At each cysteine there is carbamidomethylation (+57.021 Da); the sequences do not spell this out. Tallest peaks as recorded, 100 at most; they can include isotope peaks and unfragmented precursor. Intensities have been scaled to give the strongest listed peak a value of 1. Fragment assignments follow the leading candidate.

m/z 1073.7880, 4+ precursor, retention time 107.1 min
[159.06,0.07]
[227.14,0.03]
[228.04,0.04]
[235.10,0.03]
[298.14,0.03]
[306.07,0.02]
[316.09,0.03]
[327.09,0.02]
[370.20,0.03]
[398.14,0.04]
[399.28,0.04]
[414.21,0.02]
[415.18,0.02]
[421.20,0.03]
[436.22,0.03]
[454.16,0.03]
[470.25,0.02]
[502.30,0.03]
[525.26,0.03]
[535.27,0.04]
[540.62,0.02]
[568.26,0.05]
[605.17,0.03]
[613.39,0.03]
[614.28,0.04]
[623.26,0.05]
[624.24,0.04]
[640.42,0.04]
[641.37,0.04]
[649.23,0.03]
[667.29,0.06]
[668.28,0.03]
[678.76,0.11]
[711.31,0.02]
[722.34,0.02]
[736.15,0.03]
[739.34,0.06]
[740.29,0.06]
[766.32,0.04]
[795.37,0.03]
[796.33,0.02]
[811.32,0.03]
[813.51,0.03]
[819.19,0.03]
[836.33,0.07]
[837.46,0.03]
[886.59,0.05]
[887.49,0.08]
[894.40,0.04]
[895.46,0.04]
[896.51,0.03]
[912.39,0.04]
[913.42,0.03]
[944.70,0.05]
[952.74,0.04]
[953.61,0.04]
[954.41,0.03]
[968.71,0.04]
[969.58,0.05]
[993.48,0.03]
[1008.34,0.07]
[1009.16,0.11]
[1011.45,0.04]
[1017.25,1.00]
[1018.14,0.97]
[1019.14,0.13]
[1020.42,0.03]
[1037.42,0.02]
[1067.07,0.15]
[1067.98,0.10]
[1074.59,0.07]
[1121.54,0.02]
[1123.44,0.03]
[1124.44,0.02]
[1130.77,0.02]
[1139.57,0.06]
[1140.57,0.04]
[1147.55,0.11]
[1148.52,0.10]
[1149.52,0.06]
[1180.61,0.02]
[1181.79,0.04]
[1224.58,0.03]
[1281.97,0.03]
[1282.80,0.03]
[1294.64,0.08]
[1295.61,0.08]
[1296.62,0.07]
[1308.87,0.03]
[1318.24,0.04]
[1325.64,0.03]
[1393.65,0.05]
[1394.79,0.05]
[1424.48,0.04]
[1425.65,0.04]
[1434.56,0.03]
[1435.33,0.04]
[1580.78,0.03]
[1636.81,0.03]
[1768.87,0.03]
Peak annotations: 1017.25 y18^2 | 1067.07 y19^2 | 1295.61 y11 | 159.06 Imm-W | 1296.62 y11+i | 1139.57 b12 | 1394.79 y12 | 912.39 b10 | 614.28 b7 | 894.40 b10-18 | 1011.45 b11 | 228.04 b3-18 | 1140.57 b12+i | 1224.58 y22^2 | 454.16 b5-18 | 649.23 y5-18 | 1325.64 b13 | 993.48 b11-18 | 913.42 b10+i | 795.37 b9-18 | 813.51 b9 | 1580.78 y13 | 525.26 b6-18 | 1768.87 y15
Assignment: GSTPEAAAQVVQWVSFADSDIVPPASTWVFPTLGIMHHN[Deamidated]K
Match confidence: toss-up, 55%

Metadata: The sample was taken from Homo sapiens. Cryosections lysed in SDS buffer with sonication, reduced (TCEP), alkylated (IAA), S-Trap trypsin digestion; nano-LC C18 120 min gradient, DIA acquisition on Orbitrap with iRT standards; MaxQuant library-based LFQ. Experimental condition: material: skeletal muscle biopsy; clinical group: healthy (no neuromuscular disorder); extract: whole tissue protein lysate, tryptic digest. Protease used: trypsin. The spectra come from Orbitrap Fusion Lumos, and fragmentation was by HCD. MS2 resolution: low (0.5 m/z tolerance).